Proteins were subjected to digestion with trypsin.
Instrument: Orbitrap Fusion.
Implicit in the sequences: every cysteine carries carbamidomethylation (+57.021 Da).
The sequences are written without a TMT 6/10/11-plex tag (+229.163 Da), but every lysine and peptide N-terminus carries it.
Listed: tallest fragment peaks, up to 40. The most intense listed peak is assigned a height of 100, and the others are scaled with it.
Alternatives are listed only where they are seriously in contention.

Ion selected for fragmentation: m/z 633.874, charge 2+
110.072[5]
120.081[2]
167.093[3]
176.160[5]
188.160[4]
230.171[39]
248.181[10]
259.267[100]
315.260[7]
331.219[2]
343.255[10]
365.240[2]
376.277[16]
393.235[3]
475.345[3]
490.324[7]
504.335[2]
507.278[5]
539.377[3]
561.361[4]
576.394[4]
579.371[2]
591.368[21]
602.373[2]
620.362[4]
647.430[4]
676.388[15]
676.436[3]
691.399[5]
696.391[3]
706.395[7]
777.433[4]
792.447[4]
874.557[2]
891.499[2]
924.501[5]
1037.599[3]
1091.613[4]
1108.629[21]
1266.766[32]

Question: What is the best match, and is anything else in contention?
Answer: LFAN[+0.9840]SQK
Confidence: 99%
Could also be: none

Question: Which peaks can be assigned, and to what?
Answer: imm F at 120.081 | cleaved tag at 230.171 | a1 at 315.260 | b1 at 343.255 | y1 at 376.277 | b2 at 490.324 | y2 at 504.335 | b3 at 561.361 | y3 at 591.368 | b4 at 676.388 | y4 at 706.395 | y5 at 777.433 | y6 at 924.501

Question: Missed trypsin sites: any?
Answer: Missed cleavages: none.

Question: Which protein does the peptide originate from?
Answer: Threonine--tRNA ligase 1 (thrS, P18255), residues 255 to 261.

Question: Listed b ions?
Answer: b1, b2, b3 and b4.